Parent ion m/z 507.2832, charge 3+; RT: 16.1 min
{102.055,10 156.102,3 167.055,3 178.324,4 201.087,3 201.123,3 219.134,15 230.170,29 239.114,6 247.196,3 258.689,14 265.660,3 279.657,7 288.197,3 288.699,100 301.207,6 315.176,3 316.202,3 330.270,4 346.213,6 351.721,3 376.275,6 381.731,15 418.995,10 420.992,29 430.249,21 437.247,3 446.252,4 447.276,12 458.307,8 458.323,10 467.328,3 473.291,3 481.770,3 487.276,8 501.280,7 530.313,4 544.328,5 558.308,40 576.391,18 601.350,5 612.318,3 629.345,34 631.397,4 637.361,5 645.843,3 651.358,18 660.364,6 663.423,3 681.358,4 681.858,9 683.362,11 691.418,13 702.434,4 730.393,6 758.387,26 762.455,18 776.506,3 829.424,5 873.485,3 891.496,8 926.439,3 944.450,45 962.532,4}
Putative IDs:
1. (tmt)-AEQAEADK(lac)K(tmt) (likely, 75%)
2. anything else (unlikely, 25%)
Neutral mass: 1518.828 Da
Marked peaks:
{102.055,10[imm E] 156.102,3[n/a] 167.055,3[n/a] 178.324,4[n/a] 201.087,3[internal AE] 201.123,3[n/a] 219.134,15[n/a] 230.170,29[cleaved tag] 239.114,6[n/a] 247.196,3[n/a] 258.689,14[n/a] 265.660,3[n/a] 279.657,7[n/a] 288.197,3[n/a] 288.699,100[y2^2] 301.207,6[b1] 315.176,3[n/a] 316.202,3[n/a] 330.270,4[n/a] 346.213,6[y3^2] 351.721,3[n/a] 376.275,6[y1] 381.731,15[y4^2] 418.995,10[n/a] 420.992,29[n/a] 430.249,21[b2] 437.247,3[y5-H2O^2] 446.252,4[y5^2] 447.276,12[n/a] 458.307,8[n/a] 458.323,10[n/a] 467.328,3[n/a] 473.291,3[n/a] 481.770,3[y6^2] 487.276,8[n/a] 501.280,7[prec-H2O^3] 530.313,4[a3] 544.328,5[n/a] 558.308,40[b3] 576.391,18[y2] 601.350,5[a4] 612.318,3[b4-NH3] 629.345,34[b4] 631.397,4[n/a] 637.361,5[n/a] 645.843,3[n/a] 651.358,18[n/a] 660.364,6[n/a] 663.423,3[n/a] 681.358,4[n/a] 681.858,9[n/a] 683.362,11[n/a] 691.418,13[y3] 702.434,4[n/a] 730.393,6[a5] 758.387,26[b5] 762.455,18[y4] 776.506,3[n/a] 829.424,5[b6] 873.485,3[y5-H2O] 891.496,8[y5] 926.439,3[b7-H2O] 944.450,45[b7] 962.532,4[y6]}

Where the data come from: The biological source of the sample is Mus musculus. Sample conditions: strain: C57BL/6J; material: quadriceps muscle; extract: TiO2 phosphopeptide enrichment (acetyl-lysine flow-through); sex: female; mixed groups: young, aged, aged + Corylin, pooled reference. Proteolytic enzyme: trypsin. For these measurements the instrument was Orbitrap Fusion Lumos.